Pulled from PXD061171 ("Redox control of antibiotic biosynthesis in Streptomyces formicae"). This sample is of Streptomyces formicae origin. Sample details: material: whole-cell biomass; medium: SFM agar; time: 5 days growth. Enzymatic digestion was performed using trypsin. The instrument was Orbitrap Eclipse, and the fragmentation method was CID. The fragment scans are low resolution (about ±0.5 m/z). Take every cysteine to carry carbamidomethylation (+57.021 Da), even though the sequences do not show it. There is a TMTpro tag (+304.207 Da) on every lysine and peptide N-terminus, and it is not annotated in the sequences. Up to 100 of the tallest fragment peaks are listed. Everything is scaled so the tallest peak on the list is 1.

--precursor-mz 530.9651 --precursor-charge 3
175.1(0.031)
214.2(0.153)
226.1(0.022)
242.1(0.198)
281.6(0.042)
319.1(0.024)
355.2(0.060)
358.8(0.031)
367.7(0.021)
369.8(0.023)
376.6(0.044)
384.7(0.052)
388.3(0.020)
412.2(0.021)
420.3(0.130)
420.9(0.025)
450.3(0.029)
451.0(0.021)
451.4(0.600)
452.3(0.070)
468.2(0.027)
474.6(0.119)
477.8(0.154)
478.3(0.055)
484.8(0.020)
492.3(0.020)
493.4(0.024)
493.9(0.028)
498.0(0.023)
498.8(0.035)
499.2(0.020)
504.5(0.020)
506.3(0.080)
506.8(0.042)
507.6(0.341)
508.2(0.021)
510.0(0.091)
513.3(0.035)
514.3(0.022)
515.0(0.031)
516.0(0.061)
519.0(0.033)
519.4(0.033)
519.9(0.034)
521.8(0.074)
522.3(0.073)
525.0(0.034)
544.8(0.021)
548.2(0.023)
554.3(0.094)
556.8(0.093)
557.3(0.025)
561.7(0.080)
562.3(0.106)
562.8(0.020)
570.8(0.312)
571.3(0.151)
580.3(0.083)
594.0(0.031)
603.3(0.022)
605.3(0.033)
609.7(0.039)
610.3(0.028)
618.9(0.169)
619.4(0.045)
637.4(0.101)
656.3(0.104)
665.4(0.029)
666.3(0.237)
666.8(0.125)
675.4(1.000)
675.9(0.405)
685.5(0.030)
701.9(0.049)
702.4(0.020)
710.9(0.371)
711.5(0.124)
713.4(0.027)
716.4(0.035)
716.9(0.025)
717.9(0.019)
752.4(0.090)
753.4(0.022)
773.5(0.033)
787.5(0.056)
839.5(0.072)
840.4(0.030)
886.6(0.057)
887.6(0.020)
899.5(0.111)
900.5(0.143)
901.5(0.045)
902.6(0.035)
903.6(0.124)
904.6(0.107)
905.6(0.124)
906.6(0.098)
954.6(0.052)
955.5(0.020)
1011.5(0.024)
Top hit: QFDGTTWK
Confidence: fairly confident, 90%
Competing matches: none
Chemical formula: C61[13C]14H113N13[15N]4O20
Theoretical neutral mass: 1589.8699 Da
Precursor error: +2.2 ppm
Share of listed intensity explained: 22%
Bonds covered: 4 of 7
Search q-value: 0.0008
Neutral mass: 1589.873 Da
Specificity: one end was not made by the enzyme
Residues the ladder does not order: Q1-F2, D3-G4
Fragment assignments:
y1	451.4
y2	637.4
y4	839.5
y4^2	420.3
y6	1011.5
y6^2	506.3
b2	580.3
b4	752.4
b6	954.6
b6^2	477.8
b7^2	570.8
y1 M+1	452.3
b4 M+1	753.4
y4 M+1	840.4
b6 M+1	955.5